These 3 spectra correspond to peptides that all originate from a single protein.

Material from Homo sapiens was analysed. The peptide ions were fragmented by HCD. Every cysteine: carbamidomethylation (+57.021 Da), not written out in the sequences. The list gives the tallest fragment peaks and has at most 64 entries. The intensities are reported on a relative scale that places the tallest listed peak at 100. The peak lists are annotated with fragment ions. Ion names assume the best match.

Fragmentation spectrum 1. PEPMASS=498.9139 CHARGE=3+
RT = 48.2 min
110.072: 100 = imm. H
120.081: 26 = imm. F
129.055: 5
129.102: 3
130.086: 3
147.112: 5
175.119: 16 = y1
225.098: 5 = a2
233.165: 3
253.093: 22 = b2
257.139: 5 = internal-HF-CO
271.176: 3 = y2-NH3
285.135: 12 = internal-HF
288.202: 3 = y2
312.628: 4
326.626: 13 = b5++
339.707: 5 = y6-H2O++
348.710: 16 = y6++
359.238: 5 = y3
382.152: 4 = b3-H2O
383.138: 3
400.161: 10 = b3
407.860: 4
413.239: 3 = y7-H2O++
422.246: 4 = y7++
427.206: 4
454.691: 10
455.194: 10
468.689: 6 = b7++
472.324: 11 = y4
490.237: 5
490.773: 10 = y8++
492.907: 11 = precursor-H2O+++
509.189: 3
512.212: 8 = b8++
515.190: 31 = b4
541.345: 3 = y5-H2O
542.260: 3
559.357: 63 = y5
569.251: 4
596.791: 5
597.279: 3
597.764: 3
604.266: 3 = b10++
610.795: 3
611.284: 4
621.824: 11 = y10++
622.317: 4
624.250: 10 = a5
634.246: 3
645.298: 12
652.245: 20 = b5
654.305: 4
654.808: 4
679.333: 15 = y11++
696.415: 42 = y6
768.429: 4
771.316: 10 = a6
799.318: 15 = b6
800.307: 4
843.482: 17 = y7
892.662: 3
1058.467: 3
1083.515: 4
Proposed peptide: HDFDHFHSLAIR, probability 0.99

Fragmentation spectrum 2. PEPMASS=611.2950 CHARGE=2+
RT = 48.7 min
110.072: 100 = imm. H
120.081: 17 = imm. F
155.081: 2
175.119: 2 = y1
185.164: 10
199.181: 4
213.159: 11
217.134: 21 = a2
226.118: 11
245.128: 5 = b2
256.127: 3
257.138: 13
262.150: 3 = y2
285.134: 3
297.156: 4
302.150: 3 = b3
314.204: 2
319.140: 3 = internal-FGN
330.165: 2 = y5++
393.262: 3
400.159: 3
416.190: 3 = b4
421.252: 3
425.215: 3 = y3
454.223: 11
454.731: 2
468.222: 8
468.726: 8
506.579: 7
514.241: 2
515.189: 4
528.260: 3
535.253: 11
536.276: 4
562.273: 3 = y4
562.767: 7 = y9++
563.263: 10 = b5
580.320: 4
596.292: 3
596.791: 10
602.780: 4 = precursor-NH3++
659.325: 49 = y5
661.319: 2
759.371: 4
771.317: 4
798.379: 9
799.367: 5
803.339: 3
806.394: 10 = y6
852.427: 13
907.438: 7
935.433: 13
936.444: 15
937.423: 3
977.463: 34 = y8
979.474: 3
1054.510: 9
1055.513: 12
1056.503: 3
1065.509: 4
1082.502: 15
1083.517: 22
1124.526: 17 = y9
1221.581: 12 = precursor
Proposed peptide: PFGNFPHYSR, probability 0.99

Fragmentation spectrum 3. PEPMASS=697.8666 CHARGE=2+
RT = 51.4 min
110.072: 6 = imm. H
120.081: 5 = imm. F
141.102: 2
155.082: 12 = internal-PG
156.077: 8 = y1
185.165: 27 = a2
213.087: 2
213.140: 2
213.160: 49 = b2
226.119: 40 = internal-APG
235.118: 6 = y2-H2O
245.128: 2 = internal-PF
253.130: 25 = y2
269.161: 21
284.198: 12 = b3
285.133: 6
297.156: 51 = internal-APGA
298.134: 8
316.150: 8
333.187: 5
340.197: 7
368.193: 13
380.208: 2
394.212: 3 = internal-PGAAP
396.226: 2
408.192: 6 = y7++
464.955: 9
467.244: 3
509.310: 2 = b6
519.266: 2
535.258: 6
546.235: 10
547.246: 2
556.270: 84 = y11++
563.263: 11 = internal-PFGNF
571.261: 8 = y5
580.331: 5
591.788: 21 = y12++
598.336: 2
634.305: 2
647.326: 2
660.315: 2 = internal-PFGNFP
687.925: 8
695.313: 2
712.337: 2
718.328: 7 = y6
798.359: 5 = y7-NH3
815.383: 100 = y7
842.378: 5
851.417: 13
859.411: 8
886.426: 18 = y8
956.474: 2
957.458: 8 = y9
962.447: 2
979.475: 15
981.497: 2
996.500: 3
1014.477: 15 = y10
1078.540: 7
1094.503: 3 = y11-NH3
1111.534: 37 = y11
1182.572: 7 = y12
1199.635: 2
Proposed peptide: VLAPGAAPFGNFPH, probability 0.99

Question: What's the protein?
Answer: RNA 5'-monophosphate methyltransferase (BCDIN3D, Q7Z5W3).

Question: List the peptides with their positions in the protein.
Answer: VLAPGAAPFGNFPH (23-36), PFGNFPHYSR (30-39), HDFDHFHSLAIR (216-227).

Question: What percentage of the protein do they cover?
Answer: Of the 292 residues in the protein, the peptides cover 29, or 10%.